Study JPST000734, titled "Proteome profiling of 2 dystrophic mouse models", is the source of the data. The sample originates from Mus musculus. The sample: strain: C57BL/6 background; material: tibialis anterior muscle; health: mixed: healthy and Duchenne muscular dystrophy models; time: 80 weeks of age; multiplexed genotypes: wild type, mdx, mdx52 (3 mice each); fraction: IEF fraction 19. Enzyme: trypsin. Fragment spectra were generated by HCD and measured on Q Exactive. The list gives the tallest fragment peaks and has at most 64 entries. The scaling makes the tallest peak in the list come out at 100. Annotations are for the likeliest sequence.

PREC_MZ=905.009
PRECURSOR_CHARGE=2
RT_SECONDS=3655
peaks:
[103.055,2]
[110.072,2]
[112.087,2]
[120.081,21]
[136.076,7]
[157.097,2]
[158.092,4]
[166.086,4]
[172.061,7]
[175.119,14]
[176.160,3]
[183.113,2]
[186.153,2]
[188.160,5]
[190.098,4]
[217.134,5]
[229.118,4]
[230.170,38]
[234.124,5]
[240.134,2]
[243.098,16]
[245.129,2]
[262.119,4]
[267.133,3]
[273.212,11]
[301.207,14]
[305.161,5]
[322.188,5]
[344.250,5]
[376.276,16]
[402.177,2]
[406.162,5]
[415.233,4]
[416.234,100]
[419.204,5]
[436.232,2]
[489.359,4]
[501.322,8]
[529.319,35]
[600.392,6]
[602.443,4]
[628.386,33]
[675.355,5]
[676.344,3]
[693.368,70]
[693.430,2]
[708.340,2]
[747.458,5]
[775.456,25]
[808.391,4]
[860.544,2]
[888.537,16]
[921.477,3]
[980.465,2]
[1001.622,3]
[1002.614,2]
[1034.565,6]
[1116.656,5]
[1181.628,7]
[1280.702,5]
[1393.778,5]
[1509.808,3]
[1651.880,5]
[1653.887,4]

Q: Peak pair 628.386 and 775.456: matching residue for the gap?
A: For a gap of 147.070, the match is phenylalanine (F), with residue mass 147.068.

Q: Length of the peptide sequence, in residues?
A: A total of 14 residues.

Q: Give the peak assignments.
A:
175.119  y1+ +R
322.188  y2+ +F
436.232  y3+ +N
693.368  y6+ +GSI
808.391  y7+ +D
921.477  y8+ +L
1034.565  y9+ +L
1181.628  y10+ +F
1280.702  y11+ +V
1393.778  y12+ +I
301.207  b1+ +[TMT6plex]-A
416.234  b2+ +D
529.319  b3+ +I
628.386  b4+ +V
775.456  b5+ +F
888.537  b6+ +L
1001.622  b7+ +L
1116.656  b8+ +D
158.092  y1-NH3+
305.161  y2-NH3+
419.204  y3-NH3+
675.355  y6-H2O+
676.344  y6-NH3+
273.212  a1+
501.322  a3+
600.392  a4+
747.458  a5+
860.544  a6+
229.118  int(DI)
234.124  int(NF-CO)
262.119  int(NF)
112.087  imm(R-NH3)
120.081  imm(F)
230.170  intact tag

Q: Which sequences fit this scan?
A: [TMT6plex]-ADIVFLLDGSINFR
Estimated confidence: 0.99

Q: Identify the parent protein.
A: Collagen alpha-3(VI) chain (Col6a3, E9PWQ3), residues 1635 to 1648.

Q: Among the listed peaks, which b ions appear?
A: b1, b2, b3, b4, b5, b6, b7 and b8.

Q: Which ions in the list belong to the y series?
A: y1, y2, y3, y6, y7, y8, y9, y10, y11 and y12.

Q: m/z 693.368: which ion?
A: At m/z 693.368: y6+, corresponding to the last 6 residues (GSINFR), charge 1+.